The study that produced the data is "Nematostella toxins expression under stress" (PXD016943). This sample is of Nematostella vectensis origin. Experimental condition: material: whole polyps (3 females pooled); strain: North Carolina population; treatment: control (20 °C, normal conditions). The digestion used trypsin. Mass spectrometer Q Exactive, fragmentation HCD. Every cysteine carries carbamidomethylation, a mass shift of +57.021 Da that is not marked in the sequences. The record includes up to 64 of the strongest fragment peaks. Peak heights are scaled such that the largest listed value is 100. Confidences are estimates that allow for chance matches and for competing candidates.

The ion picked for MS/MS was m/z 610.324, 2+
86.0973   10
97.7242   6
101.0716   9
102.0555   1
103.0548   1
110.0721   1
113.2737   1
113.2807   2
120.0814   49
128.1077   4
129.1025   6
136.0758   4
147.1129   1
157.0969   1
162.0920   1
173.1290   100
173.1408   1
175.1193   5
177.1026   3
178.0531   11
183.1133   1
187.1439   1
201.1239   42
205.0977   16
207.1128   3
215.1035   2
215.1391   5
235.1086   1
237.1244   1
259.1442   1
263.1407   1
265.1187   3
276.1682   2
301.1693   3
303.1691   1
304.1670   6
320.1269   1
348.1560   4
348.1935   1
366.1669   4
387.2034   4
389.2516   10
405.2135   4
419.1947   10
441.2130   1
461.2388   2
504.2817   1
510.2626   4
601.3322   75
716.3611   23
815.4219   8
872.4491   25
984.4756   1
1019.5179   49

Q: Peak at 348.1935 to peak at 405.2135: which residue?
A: The residue mass of glycine (G) is 57.0215, which matches the gap of 57.0200.

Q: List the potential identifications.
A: TVFGVDPDLTR, 0.99

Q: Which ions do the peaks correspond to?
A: 86.10 -> imm(L/I) | 120.08 -> imm(F) | 129.10 -> internal GV-CO | 157.10 -> internal GV | 173.13 -> a2 | 175.12 -> y1 | 177.10 -> internal FG-CO | 183.11 -> b2-H2O | 187.14 -> internal LT-CO | 201.12 -> b2 | 205.10 -> internal FG | 215.10 -> internal VD | 215.14 -> internal LT | 276.17 -> y2 | 301.17 -> y5++ | 304.17 -> internal VFG | 348.19 -> b3 | 387.20 -> b4-H2O | 389.25 -> y3 | 405.21 -> b4 | 419.19 -> internal FGVD | 504.28 -> b5 | 510.26 -> y9++ | 601.33 -> y5 | 716.36 -> b7 | 815.42 -> y7 | 872.45 -> y8 | 1019.52 -> y9

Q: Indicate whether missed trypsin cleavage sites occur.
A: No.